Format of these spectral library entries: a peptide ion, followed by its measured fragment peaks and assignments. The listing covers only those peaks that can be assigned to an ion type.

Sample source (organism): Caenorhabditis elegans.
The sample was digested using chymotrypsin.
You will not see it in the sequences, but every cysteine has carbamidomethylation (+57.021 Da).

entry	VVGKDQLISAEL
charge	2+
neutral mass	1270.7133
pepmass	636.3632
131.081  13.2 "internal SA-CO"
159.077  33.0 "internal SA"
171.149  65.8 "a2"
173.092  15.5 "internal AE-CO"
186.124  12.5 "internal GK"
199.144  27.9 "b2"
201.087  25.1 "internal AE"
243.134  100.0 "y2-H2O"
244.093  14.8 "internal DQ"
261.145  13.5 "y2"
288.120  25.2 "internal SAE"
301.151  4.6 "internal GKD"
357.177  25.1 "internal DQL"
370.720  4.9 "b7++"
400.220  4.2 "internal VGKD"
429.210  5.5 "internal GKDQ"
442.268  4.2 "internal QLIS"
481.279  3.9 "b5-H2O"
499.290  7.4 "b5"
627.347  12.5 "b6"
712.437  19.1 "a7"
722.421  4.9 "b7-H2O"
740.431  59.8 "b7"
853.515  17.4 "b8"
922.538  10.8 "b9-H2O"
940.546  7.2 "b9"
1011.585  6.9 "b10"
1073.584  9.8 "y10"
1140.625  3.9 "b11"
Chance of being right: 0.99

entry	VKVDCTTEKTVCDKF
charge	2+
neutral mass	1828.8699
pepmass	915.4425
228.171  89.5 "b2"
244.130  29.9 "internal DK"
276.065  58.1 "internal DC"
277.155  16.7 "y2-NH3"
294.182  72.4 "y2"
309.229  24.8 "b3-H2O"
327.239  61.9 "b3"
343.198  20.9 "internal KVD"
375.134  28.2 "internal VDC"
404.160  45.8 "internal CDK"
409.209  28.3 "y3"
442.267  36.3 "b4"
476.182  15.6 "internal VDCT"
503.229  15.2 "internal KVDC"
569.240  75.4 "y4"
668.309  28.6 "y5"
769.357  49.8 "y6"
897.450  53.3 "y7"
933.436  24.4 "b8"
1026.493  25.4 "y8"
1061.532  27.9 "b9"
1127.545  45.9 "y9"
1144.569  16.2 "b10-H2O"
1162.578  25.1 "b10"
1228.590  35.2 "y10"
1243.637  17.8 "b11-H2O"
1261.649  25.9 "b11"
1388.621  56.5 "y11"
1503.650  100.0 "y12"
1536.708  23.4 "b13"
1602.718  96.1 "y13"
1664.802  27.7 "b14"
1730.812  36.5 "y14"
Chance of being right: 0.99

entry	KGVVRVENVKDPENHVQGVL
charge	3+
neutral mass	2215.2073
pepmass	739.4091
186.087  14.2 "internal QG"
252.110  15.3 "internal NH"
341.146  16.7 "internal PEN"
398.241  18.4 "y4-H2O"
478.206  27.1 "internal PENH"
577.274  24.5 "internal PENHV"
705.336  17.2 "internal PENHVQ"
768.476  19.1 "b7"
782.929  16.3 "b14++"
865.490  19.1 "b8-NH3"
882.518  54.5 "b8"
953.592  82.7 "a9"
964.558  13.4 "b9-NH3"
965.023  15.6 "b17++"
981.585  72.4 "b9"
992.516  25.3 "y9"
1109.683  22.0 "b10"
1206.699  28.7 "b11-H2O"
1224.707  94.9 "b11"
1450.806  12.9 "b13"
1673.911  39.5 "a15"
1684.883  51.8 "b15-NH3"
1701.907  100.0 "b15"
1782.956  15.9 "b16-H2O"
1800.968  68.2 "b16"
1969.027  25.6 "b18-NH3"
1986.054  31.4 "b18"
Chance of being right: 0.99

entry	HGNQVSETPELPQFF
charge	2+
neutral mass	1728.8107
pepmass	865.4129
166.086  12.5 "y1"
195.087  3.8 "b2"
198.124  12.0 "internal PQ-CO"
226.119  100.0 "internal PQ"
231.097  5.9 "internal ET"
276.134  4.4 "internal QF"
291.121  8.1 "b3-H2O"
300.131  4.6 "internal GNQ"
309.133  4.5 "b3"
313.156  11.2 "y2"
340.187  7.8 "internal PEL"
373.187  20.0 "internal PQF"
409.196  4.6 "a4"
418.189  5.3 "b8-H2O++"
437.189  19.9 "b4"
508.263  11.5 "a5"
521.239  11.8 "y4-NH3"
536.258  24.0 "b5"
538.267  25.3 "y4"
623.294  5.8 "b6"
734.323  7.7 "b7-H2O"
752.337  15.4 "b7"
835.373  19.9 "b8-H2O"
853.381  38.4 "b8"
1079.476  34.8 "b10"
1164.563  15.1 "a11"
1174.543  6.7 "b11-H2O"
1192.560  23.9 "b11"
Chance of being right: 0.99

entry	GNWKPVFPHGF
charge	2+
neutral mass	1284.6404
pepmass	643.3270
120.081  6.2 "immonium F"
159.092  100.0 "immonium W"
172.072  7.8 "b2"
292.141  5.3 "internal PHG"
341.125  8.5 "b3-NH3"
344.197  11.1 "internal PVF"
358.152  8.2 "b3"
360.167  49.2 "y3"
382.188  7.9 "internal FPH"
439.210  43.9 "y4-H2O"
457.220  58.9 "y4"
472.293  10.2 "internal KPVF"
578.310  9.6 "internal PVFPH"
604.289  23.0 "y5"
635.331  8.2 "internal PVFPHG"
682.367  7.5 "b6"
800.409  63.5 "y7"
829.436  25.7 "b7"
926.483  5.4 "b8"
928.504  9.3 "y8"
Chance of being right: 0.99

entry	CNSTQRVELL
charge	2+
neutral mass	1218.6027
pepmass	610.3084
132.102  22.2 "y1"
133.043  47.2 "a1"
201.123  25.5 "internal VE-CO"
215.139  14.6 "internal EL-CO"
229.118  8.5 "internal VE"
243.134  8.3 "internal EL"
245.186  26.3 "y2"
258.054  35.1 "b2-NH3"
275.081  48.1 "b2"
345.086  9.0 "b3-NH3"
362.113  12.9 "b3"
473.247  6.5 "internal STQR"
513.278  9.7 "internal QRVE"
629.399  18.9 "y5"
730.295  34.5 "b6-NH3"
747.321  45.7 "b6"
757.457  29.8 "y6"
818.394  32.9 "a7"
829.364  10.9 "b7-NH3"
846.391  15.9 "b7"
858.504  45.8 "y7"
927.525  7.8 "y8-H2O"
945.537  100.0 "y8"
947.435  32.9 "a8"
957.424  15.1 "b8-H2O"
958.405  34.2 "b8-NH3"
975.431  79.3 "b8"
1042.557  6.5 "y9-NH3"
1059.579  19.9 "y9"
1088.517  6.6 "b9"
Chance of being right: 0.99